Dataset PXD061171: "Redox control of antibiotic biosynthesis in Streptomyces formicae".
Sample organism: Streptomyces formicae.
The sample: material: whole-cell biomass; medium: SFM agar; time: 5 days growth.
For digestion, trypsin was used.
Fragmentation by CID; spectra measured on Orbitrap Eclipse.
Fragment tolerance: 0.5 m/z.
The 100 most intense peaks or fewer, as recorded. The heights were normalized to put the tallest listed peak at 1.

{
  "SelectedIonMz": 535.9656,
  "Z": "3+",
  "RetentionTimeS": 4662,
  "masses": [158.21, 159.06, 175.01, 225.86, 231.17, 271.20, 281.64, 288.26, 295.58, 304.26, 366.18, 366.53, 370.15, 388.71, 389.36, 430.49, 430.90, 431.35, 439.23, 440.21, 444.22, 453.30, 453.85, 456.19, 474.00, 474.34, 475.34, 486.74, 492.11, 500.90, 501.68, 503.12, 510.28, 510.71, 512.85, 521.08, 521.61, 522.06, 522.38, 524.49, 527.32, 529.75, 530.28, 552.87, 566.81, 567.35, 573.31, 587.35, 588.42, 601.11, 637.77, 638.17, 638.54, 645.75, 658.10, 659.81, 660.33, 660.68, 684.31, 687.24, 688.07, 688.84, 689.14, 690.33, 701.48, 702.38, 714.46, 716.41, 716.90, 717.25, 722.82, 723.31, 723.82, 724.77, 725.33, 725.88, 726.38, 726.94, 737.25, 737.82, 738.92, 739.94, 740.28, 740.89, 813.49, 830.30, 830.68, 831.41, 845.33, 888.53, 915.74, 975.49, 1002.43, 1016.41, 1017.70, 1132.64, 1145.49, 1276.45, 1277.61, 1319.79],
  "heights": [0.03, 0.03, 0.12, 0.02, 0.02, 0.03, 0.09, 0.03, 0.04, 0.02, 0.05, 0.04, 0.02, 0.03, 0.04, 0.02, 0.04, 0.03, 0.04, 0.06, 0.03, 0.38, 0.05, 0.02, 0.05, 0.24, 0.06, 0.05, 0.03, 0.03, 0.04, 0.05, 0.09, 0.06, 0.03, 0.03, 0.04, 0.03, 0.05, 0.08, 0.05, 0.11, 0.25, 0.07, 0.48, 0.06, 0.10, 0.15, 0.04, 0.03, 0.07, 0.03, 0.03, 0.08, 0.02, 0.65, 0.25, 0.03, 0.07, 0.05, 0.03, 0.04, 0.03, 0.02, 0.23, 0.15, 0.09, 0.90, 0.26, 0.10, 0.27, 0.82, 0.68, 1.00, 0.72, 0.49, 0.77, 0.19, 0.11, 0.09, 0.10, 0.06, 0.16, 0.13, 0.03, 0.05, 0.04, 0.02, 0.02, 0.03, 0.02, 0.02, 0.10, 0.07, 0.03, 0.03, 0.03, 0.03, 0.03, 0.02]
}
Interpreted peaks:
175.01  y(1) +R
288.26  y(2) +L
474.34  y(3) +W
587.35  y(4) +I
701.48  y(5) +N
1016.41  y(7) +WE
1145.49  y(8) +E
453.30  b(4)++
510.28  b(5)++ +N
1132.64  b(6) +I
566.81  b(6)++
659.81  b(7)++ +W
716.41  b(8)++ +L
271.20  y(2)-NH3
573.31  y(8)++ or b(2)-NH3
530.28  prec-H2O+++
159.06  immonium W
475.34  y(3) iso1
588.42  y(4) iso1
First choice: (tmtpro)-REWENIWLR (prob. 99%)
PTMs: a TMTpro tag on the N-terminus | Molecular formula: C68[13C]7H113N19[15N]2O18 | Calculated mass: 1604.8748 Da | Error: +0.1 ppm | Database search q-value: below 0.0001 | Neutral mass: 1604.875 Da | Residues whose order the peaks leave open: W3-E4